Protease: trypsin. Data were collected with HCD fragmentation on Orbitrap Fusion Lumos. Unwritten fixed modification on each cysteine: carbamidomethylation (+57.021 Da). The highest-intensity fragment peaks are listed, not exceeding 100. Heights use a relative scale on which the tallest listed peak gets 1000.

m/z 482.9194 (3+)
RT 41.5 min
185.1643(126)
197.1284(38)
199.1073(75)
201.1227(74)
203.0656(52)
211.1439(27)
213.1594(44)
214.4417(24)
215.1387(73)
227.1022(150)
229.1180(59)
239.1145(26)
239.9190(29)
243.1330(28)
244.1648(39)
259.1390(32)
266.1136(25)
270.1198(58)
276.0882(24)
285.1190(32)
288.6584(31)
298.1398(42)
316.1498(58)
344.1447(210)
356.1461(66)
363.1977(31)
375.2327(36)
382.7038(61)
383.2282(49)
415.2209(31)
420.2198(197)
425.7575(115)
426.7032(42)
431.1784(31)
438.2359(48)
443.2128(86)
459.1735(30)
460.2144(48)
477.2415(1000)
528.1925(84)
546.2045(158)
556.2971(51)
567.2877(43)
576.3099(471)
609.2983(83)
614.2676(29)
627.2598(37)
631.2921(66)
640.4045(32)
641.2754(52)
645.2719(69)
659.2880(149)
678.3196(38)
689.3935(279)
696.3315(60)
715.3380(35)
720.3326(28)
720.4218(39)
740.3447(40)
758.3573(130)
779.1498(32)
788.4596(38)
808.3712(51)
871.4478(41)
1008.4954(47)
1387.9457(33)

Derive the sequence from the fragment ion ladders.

The 3+ precursor ion, m/z 482.9194, has neutral mass 1445.736 Da.

y-ion ladder, read starting at the C-terminus, from H2O plus a proton (19.018):
y 363.1977: +344.1799 = an unassigned stretch
y 420.2198: +57.0221 = G
y 477.2415: +57.0217 = G
y 576.3099: +99.0684 = V
y 689.3935: +113.0836 = L/I
y 788.4596: +99.0661 = V
Last y ion to whole peptide (MH+): 658.28 = an unassigned stretch

b ions in order from the N-terminus, measured from a proton (1.007):
b2 203.0656: +202.0583 = a gap consistent with A + M, or D + S
b3 316.1498: +113.0842 = L/I
b4 431.1784: +115.0286 = D
b5 546.2045: +115.0261 = D
b6 659.2880: +113.0835 = L/I
b7 758.3573: +99.0693 = V
b8 871.4478: +113.0905 = L/I

That gives [gap 202.0583]LDDLVLVGG[gap 344.1799]; these steps do not settle the rest. Any L could be I.

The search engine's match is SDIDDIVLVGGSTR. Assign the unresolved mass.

202.0583 Da is SD, whose residues add up to 202.059.
344.1799 Da is STR, whose residues add up to 344.181.
Its calculated mass is 1445.736 Da, and the precursor gives 1445.736.

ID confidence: 0.99
Peaks accounted for: 477.2415 [y5], 576.3099 [y6], 689.3935 [y7], 344.1447 [internal-DID], 420.2198 [y4], 546.2045 [b5], 659.2880 [b6], 758.3573 [b7], 185.1643 [internal-IV-CO], 443.2128 [internal-DDIV], 528.1925 [b5-H2O], 201.1227 [internal-DI-CO], 631.2921 [a6], 229.1180 [internal-DI], 316.1498 [b3], 203.0656 [b2], 641.2754 [b6-H2O], 460.2144 [y5-NH3], 213.1594 [internal-IV], 298.1398 [b3-H2O], 871.4478 [b8], 740.3447 [b7-H2O], 788.4596 [y8], 259.1390 [y2-NH3], 288.6584 [y6++], 431.1784 [b4], 363.1977 [y3], 459.1735 [internal-DIDD]